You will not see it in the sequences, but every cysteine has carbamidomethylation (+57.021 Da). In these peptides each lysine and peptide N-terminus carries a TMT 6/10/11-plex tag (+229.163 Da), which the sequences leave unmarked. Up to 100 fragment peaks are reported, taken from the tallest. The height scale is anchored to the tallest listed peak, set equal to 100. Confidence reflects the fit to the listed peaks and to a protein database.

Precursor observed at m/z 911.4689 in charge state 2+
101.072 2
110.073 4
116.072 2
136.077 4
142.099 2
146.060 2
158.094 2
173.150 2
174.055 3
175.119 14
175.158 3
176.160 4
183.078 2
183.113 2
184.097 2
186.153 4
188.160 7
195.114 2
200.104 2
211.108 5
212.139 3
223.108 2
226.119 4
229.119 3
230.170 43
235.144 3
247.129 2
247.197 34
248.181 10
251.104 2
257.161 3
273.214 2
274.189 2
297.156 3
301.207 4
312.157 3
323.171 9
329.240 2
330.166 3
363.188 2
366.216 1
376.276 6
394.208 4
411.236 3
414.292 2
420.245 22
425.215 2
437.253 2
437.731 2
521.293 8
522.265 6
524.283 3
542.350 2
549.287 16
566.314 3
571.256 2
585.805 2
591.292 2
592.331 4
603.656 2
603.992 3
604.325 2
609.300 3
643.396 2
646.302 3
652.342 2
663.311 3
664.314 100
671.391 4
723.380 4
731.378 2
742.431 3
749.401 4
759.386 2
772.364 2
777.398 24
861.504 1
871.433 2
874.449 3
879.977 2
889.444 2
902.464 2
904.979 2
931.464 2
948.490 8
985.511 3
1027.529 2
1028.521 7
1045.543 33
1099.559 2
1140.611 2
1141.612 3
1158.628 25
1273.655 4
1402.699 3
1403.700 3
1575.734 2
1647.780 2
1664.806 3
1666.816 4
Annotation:
- y1 +R, 175.12
- y2 +V, 274.19
- y3 +Y, 437.25
- y4 +S, 524.28
- y5 +Q, 652.34
- y6 +A, 723.38
- y8 +PQ, 948.49
- y9 +P, 1045.54
- y10 +L, 1158.63
- y11 +D, 1273.66
- y12 +E, 1402.70
- b1 +W(+3.99), 420.25
- b2 +E, 549.29
- b3 +D, 664.31
- b4 +L, 777.40
- b5 +P, 874.45
- b7 +PQ, 1099.56
- y1-NH3, 158.09
- y2-NH3, 257.16
- y8-NH3, 931.46
- y9-H2O, 1027.53
- y9-NH3, 1028.52
- y10-H2O, 1140.61
- b3-H2O, 646.30
- b4-H2O, 759.39
- a2, 521.29
- a4, 749.40
- parent-H2O^2, 902.46
- int PP, 195.11
- int QA, 200.10
- int SY-CO, 223.11
- int PQ, 226.12
- int DL, 229.12
- int SY, 251.10
- int PQA, 297.16
- int PPQ, 323.17
- int PPQA, 394.21
- int PQAQ, 425.22
- int PPQAQ, 522.27
- int PPQAQS, 609.30
- imm(Q), 101.07
- imm(Y), 136.08
- cleaved tag, 230.17
- y12 13C, 1403.70
First choice: W(+3.99)EDLPPQAQSYVR (prob. 90%)
Modified residues: oxidation to kynurenine on W1
Molecular formula: C79[13C]4H125N20[15N]O25
Monoisotopic mass: 1820.9260 Da
Error: -1.5 ppm
Cleavages seen: 11 of 12
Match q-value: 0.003
From protein: Adenylosuccinate synthetase isozyme 1 (Adss1, P28650)
Position in protein: 419-431
Taxon: Mus musculus
Neutral mass: 1820.923 Da
Stretches of unproven order: P6-Q7

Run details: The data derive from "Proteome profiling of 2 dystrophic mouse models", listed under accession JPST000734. Source species: Mus musculus. Muscle cryosections lysed in SDS, filter-aided digestion with trypsin, TMT10plex labelling, IPG-IEF pH 3.7-4.9 peptide fractionation; nanoLC C18 with DMSO/formic acid gradient, Q Exactive data-dependent top-5 HCD. Experimental condition: strain: C57BL/6 background; material: tibialis anterior muscle; health: mixed: healthy and Duchenne muscular dystrophy models; time: 16 weeks of age; multiplexed genotypes: wild type, mdx, mdx52 (3 mice each); fraction: IEF fraction 37. Proteolysis was carried out with trypsin. Which instrument and fragmentation? Q Exactive and HCD.